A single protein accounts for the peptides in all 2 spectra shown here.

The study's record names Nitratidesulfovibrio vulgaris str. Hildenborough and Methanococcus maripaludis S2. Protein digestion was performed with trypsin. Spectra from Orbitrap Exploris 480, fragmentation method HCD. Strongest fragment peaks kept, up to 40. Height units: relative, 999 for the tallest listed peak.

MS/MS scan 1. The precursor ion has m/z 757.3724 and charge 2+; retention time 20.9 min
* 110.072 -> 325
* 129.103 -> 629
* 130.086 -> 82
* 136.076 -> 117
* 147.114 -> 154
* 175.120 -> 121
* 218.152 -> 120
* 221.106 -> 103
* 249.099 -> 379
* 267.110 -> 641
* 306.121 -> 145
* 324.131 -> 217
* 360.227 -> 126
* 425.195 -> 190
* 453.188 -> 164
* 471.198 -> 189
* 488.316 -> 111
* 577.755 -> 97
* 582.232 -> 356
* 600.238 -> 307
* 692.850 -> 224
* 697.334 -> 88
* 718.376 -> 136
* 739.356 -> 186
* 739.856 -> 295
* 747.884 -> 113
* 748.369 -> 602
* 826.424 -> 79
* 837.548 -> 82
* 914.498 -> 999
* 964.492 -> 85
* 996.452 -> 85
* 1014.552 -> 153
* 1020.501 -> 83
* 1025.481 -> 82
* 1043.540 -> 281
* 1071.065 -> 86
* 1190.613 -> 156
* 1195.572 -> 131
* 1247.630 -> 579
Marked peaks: 110.072 immonium H, 129.103 y(1)-H2O, 130.086 y(1)-NH3, 147.114 y(1), 218.152 y(2), 249.099 b(2)-H2O, 267.110 b(2), 306.121 b(3)-H2O, 324.131 b(3), 360.227 y(4), 453.188 b(4)-H2O, 471.198 b(4), 577.755 b(11)++, 582.232 b(5)-H2O, 600.238 b(5), 692.850 y(14)++, 718.376 y(8), 748.369 p-H2O++, 914.498 y(10), 1025.481 b(10), 1043.540 y(11), 1190.613 y(12), 1247.630 y(13)
Rank 1: EHGFEPVSAAEAAAK
Probability: 0.99

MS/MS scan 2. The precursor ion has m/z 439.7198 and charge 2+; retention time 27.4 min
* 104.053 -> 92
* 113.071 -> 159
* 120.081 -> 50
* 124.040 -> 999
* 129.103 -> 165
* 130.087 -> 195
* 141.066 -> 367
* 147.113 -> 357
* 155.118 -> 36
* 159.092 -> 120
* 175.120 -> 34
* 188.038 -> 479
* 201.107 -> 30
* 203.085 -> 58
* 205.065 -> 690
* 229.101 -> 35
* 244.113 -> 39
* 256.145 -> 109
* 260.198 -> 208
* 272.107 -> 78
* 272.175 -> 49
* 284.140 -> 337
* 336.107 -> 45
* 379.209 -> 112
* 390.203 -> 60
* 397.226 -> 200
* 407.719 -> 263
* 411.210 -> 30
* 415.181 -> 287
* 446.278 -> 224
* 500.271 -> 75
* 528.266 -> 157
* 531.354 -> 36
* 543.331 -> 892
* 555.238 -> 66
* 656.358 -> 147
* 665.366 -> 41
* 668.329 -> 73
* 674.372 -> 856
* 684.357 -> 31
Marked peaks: 104.053 immonium M, 129.103 y(1)-H2O, 130.087 y(1)-NH3, 141.066 b(2)-CH4SO, 147.113 y(1), 159.092 immonium W, 201.107 internal-MP-CO, 205.065 b(2), 229.101 internal-MP, 256.145 internal-PW-CO, 260.198 y(2), 272.107 b(3)-CH4SO, 284.140 internal-PW, 336.107 b(3), 379.209 y(6)-CH4SO++, 397.226 internal-PWL, 407.719 p-CH4SO++, 411.210 y(6)++, 415.181 internal-MPW, 446.278 y(3), 528.266 internal-MPWL, 543.331 y(4), 555.238 b(5)-CH4SO, 668.329 b(6)-CH4SO, 674.372 y(5)
Rank 1: GM[+15.9949]MPWLK
Probability: 0.99

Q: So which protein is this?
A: Ketol-acid reductoisomerase (NADP(+)) (ilvC, Q72CA6, Nitratidesulfovibrio vulgaris).

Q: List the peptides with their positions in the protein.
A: EHGFEPVSAAEAAAK (58-72), GMMPWLK (322-328).

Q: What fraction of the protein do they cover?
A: 22 of its 331 residues (7%).